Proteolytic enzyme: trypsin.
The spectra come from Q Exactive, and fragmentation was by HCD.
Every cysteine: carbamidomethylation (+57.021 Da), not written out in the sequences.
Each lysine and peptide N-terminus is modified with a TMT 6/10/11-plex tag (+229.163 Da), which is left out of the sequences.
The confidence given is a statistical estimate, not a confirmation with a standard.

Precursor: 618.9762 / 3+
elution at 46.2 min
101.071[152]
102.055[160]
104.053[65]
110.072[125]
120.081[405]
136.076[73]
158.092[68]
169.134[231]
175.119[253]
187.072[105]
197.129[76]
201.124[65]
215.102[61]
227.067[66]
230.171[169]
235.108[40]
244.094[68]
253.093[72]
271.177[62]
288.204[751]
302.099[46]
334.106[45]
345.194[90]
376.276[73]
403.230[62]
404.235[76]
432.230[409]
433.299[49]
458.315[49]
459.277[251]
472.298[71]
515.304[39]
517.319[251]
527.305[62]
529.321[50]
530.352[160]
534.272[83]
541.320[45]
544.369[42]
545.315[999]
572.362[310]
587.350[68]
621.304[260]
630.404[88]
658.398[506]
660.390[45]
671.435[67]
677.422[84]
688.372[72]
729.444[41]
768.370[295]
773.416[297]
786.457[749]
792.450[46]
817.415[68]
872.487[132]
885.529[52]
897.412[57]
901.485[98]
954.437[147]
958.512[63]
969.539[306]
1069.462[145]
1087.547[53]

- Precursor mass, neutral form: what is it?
  With 1.00728 as the proton mass, (m/z − 1.00728) × 3 = 1853.907 Da.

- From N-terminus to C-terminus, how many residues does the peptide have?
  Residues: 14.

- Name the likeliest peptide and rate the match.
  DSLLQDGEFSMDLR
Assignment confidence: 0.99

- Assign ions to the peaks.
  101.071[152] [imm(Q)]
102.055[160] [imm(E)]
104.053[65] [imm(M)]
110.072[125] [n/a]
120.081[405] [imm(F)]
136.076[73] [n/a]
158.092[68] [y1-NH3]
169.134[231] [n/a]
175.119[253] [y1]
187.072[105] [internal GE]
197.129[76] [n/a]
201.124[65] [internal SL]
215.102[61] [n/a]
227.067[66] [n/a]
230.171[169] [tag ion]
235.108[40] [internal FS]
244.094[68] [internal QD]
253.093[72] [n/a]
271.177[62] [y2-NH3]
288.204[751] [y2]
302.099[46] [internal DGE]
334.106[45] [internal SMD]
345.194[90] [b1]
376.276[73] [n/a]
403.230[62] [y3]
404.235[76] [a2]
432.230[409] [b2]
433.299[49] [n/a]
458.315[49] [n/a]
459.277[251] [n/a]
472.298[71] [n/a]
515.304[39] [n/a]
517.319[251] [a3]
527.305[62] [b3-H2O]
529.321[50] [n/a]
530.352[160] [n/a]
534.272[83] [y4]
541.320[45] [n/a]
544.369[42] [n/a]
545.315[999] [b3]
572.362[310] [n/a]
587.350[68] [n/a]
621.304[260] [y5]
630.404[88] [a4]
658.398[506] [b4]
660.390[45] [n/a]
671.435[67] [n/a]
677.422[84] [n/a]
688.372[72] [n/a]
729.444[41] [n/a]
768.370[295] [y6]
773.416[297] [n/a]
786.457[749] [b5]
792.450[46] [n/a]
817.415[68] [n/a]
872.487[132] [n/a]
885.529[52] [n/a]
897.412[57] [y7]
901.485[98] [b6]
954.437[147] [y8]
958.512[63] [b7]
969.539[306] [n/a]
1069.462[145] [y9]
1087.547[53] [b8]
Likely co-fragmented peptide: TGAIVDVPVGEELLGR, 3+, precursor 618.69. Ions: b3 459.277, b4 572.362, y5 587.350, b5 671.435, y7 773.416, y8 872.487, b7 885.529, y9 969.539